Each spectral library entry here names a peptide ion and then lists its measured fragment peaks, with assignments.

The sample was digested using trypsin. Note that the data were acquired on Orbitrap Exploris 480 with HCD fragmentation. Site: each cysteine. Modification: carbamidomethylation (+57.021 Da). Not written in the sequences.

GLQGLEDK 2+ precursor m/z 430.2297
110.07 31
112.09 5
120.08 14
127.09 3
129.10 71 (y1-H2O)
130.09 21 (y1-NH3)
136.08 24
141.07 7
143.12 100 (a2)
145.10 5
147.11 38 (y1)
155.08 5
156.08 11
158.09 5
159.08 10
171.11 22 (b2)
173.09 3
173.13 5
175.12 28
183.15 5
185.17 10
187.07 5
201.12 6
208.95 10
210.95 4
213.09 5
213.16 5
218.15 6
223.16 6
226.12 5
244.13 4 (y2-H2O)
251.15 3
254.15 5
260.20 16
262.14 26 (y2)
263.62 3
269.16 4
282.15 5 (b3-NH3)
299.17 5 (b3)
319.17 19
336.17 14 (y6-H2O^2)
360.03 4
371.14 9
373.17 14 (y3-H2O)
391.18 10 (y3)
410.20 4
412.23 4
413.21 15
472.28 6
473.28 7
504.27 5 (y4)
525.23 5
543.27 10
543.33 4
544.33 5
561.29 36 (y5)
598.33 5
612.34 4
647.35 7
671.34 11 (y6-H2O)
672.32 35 (y6-NH3)
688.37 4
689.35 15 (y6)
729.42 4
Conf.: 99%

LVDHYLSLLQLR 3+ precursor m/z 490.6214
110.07 21 (immonium H)
120.08 10
129.10 4
130.06 5
130.09 4
136.08 27 (immonium Y)
143.12 3
147.11 4
158.09 11 (y1-NH3)
173.13 11 (int. LS-CO)
175.12 30 (y1)
185.16 26 (a2)
197.13 5
199.18 6
201.12 6 (int. LS)
213.16 5 (b2)
225.10 9 (int. DH-CO)
235.08 4
236.07 5
242.15 7 (int. LQ)
253.09 28 (int. DH)
265.18 5 (y4^2)
271.18 8 (y2-NH3)
273.13 4 (int. HY-CO)
288.20 23 (y2)
300.66 3
301.13 7 (int. HY)
352.16 16 (int. VDH)
355.23 3 (int. LLQ)
357.20 14
380.16 4
381.22 7
398.25 7 (y3-H2O)
399.23 14 (y3-NH3)
416.16 19 (int. DHY)
416.26 81 (y3)
437.25 12 (a4)
465.25 21 (b4)
487.23 4
501.25 3 (int. HYLS)
506.31 5
512.32 5 (y4-NH3)
515.22 10 (int. VDHY)
529.24 8 (int. DHYL)
529.35 100 (y4)
533.31 4
571.84 7 (y9^2)
598.26 7
600.31 18 (a5)
628.31 29 (b5)
642.43 28 (y5)
697.33 9
711.35 4
711.45 4 (y6-H2O)
712.44 3 (y6-NH3)
715.34 5
729.46 52 (y6)
741.39 15 (b6)
810.41 35 (b7-H2O)
828.42 22 (b7)
842.54 28 (y7)
923.50 9 (b8-H2O)
941.50 6 (b8)
1005.61 27 (y8)
Conf.: 99%

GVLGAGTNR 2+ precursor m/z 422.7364
110.07 12
112.09 3 (immonium R-NH3)
120.07 4
120.08 6
129.07 2 (int. GA)
129.10 70 (a2)
130.07 3
130.09 5
131.12 4
136.08 13
143.12 4 (int. LG-CO)
147.11 7
157.10 17 (b2)
158.09 2 (y1-NH3)
159.09 3
171.11 10 (int. LG)
173.13 14
175.12 16 (y1)
195.09 3
201.12 2
221.11 3
225.16 2
240.13 7
242.15 4 (int. LGA)
258.15 3
272.14 3 (y2-NH3)
276.16 2
285.13 3
288.20 5
294.65 3
304.16 3
324.13 3
343.21 2
351.19 2
356.69 2
374.17 2
382.14 2
390.21 4 (y3)
402.25 3
413.73 2 (p-H2O^2)
430.20 3 (y4-NH3)
441.22 10
447.23 22 (y4)
518.27 23 (y5)
520.28 6
531.29 2
540.25 3
557.28 3 (y6-H2O)
558.26 4 (y6-NH3)
561.26 3
569.38 2
575.29 100 (y6)
579.29 7
588.29 23
602.33 20
643.29 4
660.33 3
679.29 2
680.28 3
688.37 39 (y7)
701.37 4
713.36 5
730.38 6
731.37 3
Conf.: 99%